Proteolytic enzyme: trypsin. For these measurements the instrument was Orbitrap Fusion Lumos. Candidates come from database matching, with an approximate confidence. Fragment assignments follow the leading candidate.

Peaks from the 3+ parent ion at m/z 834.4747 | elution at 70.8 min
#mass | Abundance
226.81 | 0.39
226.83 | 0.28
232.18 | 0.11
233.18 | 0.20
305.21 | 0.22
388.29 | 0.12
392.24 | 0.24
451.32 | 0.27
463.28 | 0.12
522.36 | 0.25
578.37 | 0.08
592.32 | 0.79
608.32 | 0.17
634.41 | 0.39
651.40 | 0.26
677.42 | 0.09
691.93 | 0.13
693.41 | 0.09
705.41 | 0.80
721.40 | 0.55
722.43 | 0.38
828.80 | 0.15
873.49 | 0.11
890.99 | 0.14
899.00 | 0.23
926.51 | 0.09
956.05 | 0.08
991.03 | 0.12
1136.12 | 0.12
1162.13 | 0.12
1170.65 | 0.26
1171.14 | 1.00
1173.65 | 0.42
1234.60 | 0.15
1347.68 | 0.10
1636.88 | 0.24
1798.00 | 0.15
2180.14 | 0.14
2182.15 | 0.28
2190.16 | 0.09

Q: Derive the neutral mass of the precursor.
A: The value is 2500.402 Da, the product of (m/z − 1.00728) and 3.

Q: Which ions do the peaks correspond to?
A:
y1+	451.32
y2+	522.36
y3+	651.40
y4+	722.43
y6++	634.41
y7++	691.93
y11++	899.00
b1+	392.24
b2+	463.28
b3+	592.32
b4+	705.41
b6+	873.49
b9+	1234.60
b10+	1347.68
a4+	677.42
precursor-NH3+++	828.80
tag ion	305.21

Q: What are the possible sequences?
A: (tmtpro)-SAELPAMDDLK(tmtpro)AEAK(tmtpro)
Reliability: 99%

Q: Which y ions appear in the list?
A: y1, y2, y3, y4, y6, y7 and y11.

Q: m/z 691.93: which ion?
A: m/z 691.93, ion y7++, the last 7 residues (DLKAEAK), charge 2+.